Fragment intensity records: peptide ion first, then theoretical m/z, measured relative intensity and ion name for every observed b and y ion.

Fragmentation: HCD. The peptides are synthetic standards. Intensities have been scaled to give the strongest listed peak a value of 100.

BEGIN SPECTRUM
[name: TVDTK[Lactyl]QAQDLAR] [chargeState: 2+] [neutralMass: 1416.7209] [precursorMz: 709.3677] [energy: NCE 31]
m/z (Th)  Relative  annotation
801.421  100  y7
1217.612  91  y10
673.363  82  y6
201.123  73  b2
1001.537  46  y8
602.326  43  y5
175.119  38  y1
1102.585  33  y9
359.240  33  y3
316.150  32  b3
417.198  29  b4
474.267  26  y4
246.156  21  y2
501.272  20  y8 2+
617.314  9  b5
551.796  6  y9 2+
609.310  4  y10 2+
745.373  4  b6
401.214  2  y7 2+
816.410  1  b7
1316.680  1  y11
658.844  1  y11 2+
622.312  1  b11 2+
1172.579  1  b10
1243.616  1  b11
1059.495  1  b9
530.251  1  b9 2+
END SPECTRUM

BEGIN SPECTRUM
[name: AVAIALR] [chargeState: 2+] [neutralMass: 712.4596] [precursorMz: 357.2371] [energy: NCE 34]
m/z (Th)  Relative  annotation
472.324  100  y4
175.119  60  y1
359.240  34  y3
242.150  22  b3
355.234  5  b4
426.271  1  b5
288.203  1  y2
END SPECTRUM

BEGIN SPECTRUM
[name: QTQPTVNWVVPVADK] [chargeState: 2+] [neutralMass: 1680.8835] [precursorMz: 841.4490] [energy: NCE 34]
m/z (Th)  Relative  annotation
529.298  100  y5
628.366  27  y6
1324.726  24  y12
147.113  18  y1
333.177  18  y3
1027.557  17  y9
913.514  10  y8
727.435  9  y7
230.114  8  b2
262.140  7  y2
358.172  5  b3
455.225  5  b4
662.867  4  y12 2+
END SPECTRUM

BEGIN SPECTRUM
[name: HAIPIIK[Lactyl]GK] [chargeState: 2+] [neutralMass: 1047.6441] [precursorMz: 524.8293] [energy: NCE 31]
m/z (Th)  Relative  annotation
209.103  100  b2
147.113  96  y1
727.471  85  y6
322.187  54  b3
404.250  24  y3
204.134  23  y2
840.555  21  y7
517.334  15  y4
911.592  11  y8
645.408  8  b6
532.324  6  b5
845.524  3  b7
902.546  1  b8
630.419  1  y5
END SPECTRUM